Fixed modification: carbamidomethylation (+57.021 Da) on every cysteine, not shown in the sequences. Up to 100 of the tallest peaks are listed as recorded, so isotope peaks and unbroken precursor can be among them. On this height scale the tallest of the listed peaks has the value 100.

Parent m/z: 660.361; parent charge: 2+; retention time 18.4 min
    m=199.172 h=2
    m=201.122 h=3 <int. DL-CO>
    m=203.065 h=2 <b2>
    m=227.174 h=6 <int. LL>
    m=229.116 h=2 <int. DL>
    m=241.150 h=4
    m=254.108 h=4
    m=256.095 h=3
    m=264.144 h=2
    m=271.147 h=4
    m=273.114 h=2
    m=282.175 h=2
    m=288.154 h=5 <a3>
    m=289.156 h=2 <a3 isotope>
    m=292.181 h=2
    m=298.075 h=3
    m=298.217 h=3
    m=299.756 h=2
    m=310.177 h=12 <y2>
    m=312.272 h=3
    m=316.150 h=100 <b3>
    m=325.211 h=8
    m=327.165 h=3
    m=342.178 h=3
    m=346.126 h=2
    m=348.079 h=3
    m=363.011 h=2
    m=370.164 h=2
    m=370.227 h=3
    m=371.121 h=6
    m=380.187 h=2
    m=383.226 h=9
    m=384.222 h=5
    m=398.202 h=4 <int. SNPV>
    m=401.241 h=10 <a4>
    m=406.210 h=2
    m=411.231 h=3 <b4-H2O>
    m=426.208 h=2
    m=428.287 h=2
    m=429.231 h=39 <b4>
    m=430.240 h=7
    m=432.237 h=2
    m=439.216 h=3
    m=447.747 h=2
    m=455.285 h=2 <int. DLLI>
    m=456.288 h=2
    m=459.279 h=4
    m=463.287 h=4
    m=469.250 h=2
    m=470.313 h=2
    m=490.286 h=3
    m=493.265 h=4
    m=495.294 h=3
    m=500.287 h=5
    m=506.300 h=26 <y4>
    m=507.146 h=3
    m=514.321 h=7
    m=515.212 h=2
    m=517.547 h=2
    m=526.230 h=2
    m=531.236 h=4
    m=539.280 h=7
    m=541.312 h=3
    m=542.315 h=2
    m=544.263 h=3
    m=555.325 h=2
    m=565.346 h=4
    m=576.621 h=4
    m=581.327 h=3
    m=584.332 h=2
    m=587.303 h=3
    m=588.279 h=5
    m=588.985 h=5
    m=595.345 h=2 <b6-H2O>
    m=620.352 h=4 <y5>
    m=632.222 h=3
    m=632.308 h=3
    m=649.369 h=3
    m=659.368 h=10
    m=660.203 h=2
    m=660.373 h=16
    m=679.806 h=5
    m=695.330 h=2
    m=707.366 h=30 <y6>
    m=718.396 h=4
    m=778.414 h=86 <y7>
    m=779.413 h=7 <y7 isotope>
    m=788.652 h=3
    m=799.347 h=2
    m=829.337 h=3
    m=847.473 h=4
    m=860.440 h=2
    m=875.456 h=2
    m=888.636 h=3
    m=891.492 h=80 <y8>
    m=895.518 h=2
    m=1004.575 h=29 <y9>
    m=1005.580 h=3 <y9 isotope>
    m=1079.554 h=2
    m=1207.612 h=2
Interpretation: SDLLIASNPVYK
Confidence: strong, 90%
Runners-up: SDLLLASNPVYK (very weak, 5%)
Elemental formula: C60H98N14O19 | Theoretical neutral mass: 1318.7133 Da | Precursor neutral mass: 1318.707 Da | Order not fixed by the main ion series: S1-D2, P9-V10, Y11-K12

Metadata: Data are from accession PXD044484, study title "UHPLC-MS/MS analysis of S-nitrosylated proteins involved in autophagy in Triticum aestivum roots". The sample derives from Triticum aestivum. The study examines protein S-nitrosylation in wheat roots during induced autophagy. Roots were incubated in water (control), antimycin A, potassium nitrite or S-nitrosoglutathione, and gel bands reacting with anti-S-nitrosocysteine antibodies were cut and identified by bottom-up proteomics. Experimental condition: strain: Kazanskaya Yubileinaya; material: root tips; extract: water-soluble proteins, in-gel trypsin digest of excised gel band. The digestion used trypsin. Data were collected on timsTOF Pro 2.